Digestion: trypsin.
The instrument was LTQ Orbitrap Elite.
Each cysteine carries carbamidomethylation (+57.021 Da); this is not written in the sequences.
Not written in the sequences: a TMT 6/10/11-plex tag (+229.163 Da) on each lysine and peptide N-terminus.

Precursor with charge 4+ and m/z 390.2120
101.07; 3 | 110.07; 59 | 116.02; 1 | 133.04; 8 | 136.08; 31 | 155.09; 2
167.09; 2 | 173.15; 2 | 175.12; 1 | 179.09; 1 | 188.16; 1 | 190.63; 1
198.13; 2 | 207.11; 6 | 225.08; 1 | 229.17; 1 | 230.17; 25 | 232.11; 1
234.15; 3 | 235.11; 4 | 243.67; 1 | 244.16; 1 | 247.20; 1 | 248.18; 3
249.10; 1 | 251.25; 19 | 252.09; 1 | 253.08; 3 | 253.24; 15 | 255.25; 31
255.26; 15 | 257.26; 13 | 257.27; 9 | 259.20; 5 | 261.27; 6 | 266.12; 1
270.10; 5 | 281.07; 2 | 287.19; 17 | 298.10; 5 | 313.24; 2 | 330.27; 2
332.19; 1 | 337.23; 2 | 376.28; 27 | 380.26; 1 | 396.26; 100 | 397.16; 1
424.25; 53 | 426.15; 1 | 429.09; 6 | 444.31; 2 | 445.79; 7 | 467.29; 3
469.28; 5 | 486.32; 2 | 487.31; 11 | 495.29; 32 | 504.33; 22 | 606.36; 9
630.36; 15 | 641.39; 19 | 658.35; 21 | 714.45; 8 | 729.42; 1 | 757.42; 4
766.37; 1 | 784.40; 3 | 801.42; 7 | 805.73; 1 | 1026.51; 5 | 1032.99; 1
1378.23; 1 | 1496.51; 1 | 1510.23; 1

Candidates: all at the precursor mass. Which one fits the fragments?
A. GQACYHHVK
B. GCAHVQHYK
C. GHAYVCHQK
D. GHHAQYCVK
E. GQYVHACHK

GHAYVCHQK, labeled C. The counts of b and y ions that match are 2 for A, 2 for B, 9 for C, 3 for D and 2 for E.

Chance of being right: 90%
Annotation:
m/z 396.26: a2
m/z 110.07: Imm-H
m/z 424.25: b2
m/z 495.29: b3
m/z 136.08: Imm-Y
m/z 376.28: y1
m/z 230.17: intact tag
m/z 504.33: y2
m/z 658.35: b4
m/z 641.39: y3
m/z 287.19: b1
m/z 630.36: a4
m/z 487.31: y2-NH3
m/z 133.04: Imm-C(cam)
m/z 801.42: y4
m/z 207.11: int. AY-CO
m/z 298.10: int. CH
m/z 270.10: int. CH-CO
m/z 259.20: a1
m/z 757.42: b5
m/z 235.11: int. AY
m/z 784.40: y4-NH3
m/z 467.29: a3
m/z 101.07: Imm-Q
m/z 486.32: y2-H2O
m/z 266.12: int. HQ
m/z 729.42: a5
m/z 426.15: int. CHQ
m/z 397.16: int. VCH
m/z 244.16: y2-NH3 2+